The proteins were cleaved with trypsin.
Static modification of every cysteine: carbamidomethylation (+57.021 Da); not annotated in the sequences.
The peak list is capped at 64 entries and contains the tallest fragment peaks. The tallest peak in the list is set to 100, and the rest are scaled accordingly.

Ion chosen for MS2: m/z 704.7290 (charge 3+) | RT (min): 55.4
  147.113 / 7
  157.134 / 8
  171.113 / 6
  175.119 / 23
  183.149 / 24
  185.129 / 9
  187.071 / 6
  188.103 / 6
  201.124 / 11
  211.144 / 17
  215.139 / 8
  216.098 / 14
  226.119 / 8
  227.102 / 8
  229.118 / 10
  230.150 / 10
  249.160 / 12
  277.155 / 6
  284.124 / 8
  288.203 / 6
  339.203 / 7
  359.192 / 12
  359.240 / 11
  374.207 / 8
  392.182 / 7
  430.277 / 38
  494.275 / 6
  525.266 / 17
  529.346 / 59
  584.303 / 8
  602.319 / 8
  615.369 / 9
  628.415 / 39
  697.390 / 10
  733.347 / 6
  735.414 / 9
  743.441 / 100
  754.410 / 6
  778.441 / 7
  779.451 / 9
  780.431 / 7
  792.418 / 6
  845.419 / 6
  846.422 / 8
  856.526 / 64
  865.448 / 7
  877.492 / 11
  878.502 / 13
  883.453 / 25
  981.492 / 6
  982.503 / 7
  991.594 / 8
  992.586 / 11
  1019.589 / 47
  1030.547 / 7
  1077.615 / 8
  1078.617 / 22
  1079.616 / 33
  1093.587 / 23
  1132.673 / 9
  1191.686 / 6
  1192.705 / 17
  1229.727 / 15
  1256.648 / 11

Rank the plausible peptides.
TKEPGALGEPLYLDVVAALR, probability 0.99

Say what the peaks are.
157.134 int(AL-CO)
171.113 int(LG)
175.119 y1
183.149 int(PL-CO)
185.129 int(AL)
187.071 int(GE)
201.124 int(LD-CO)
211.144 int(PL)
226.119 int(PGA)
227.102 int(EP)
229.118 int(LD)
230.150 b2
249.160 int(LY-CO)
277.155 int(LY)
284.124 int(EPG)
288.203 y2
339.203 int(PGAL)
359.192 b3
359.240 y3
374.207 int(PLY)
392.182 int(YLD)
430.277 y4
525.266 int(PGALGE)
529.346 y5
584.303 b6
602.319 int(PLYLD)
615.369 y11++
628.415 y6
697.390 b7
743.441 y7
754.410 b8
792.418 b15++
856.526 y8
865.448 b9-H2O
877.492 y17++
883.453 b9
1019.589 y9
1093.587 b11
1132.673 y10
1229.727 y11
1256.648 b12

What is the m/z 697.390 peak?
The peak at m/z 697.390 is b7: the first 7 residues (TKEPGAL), charge 1+.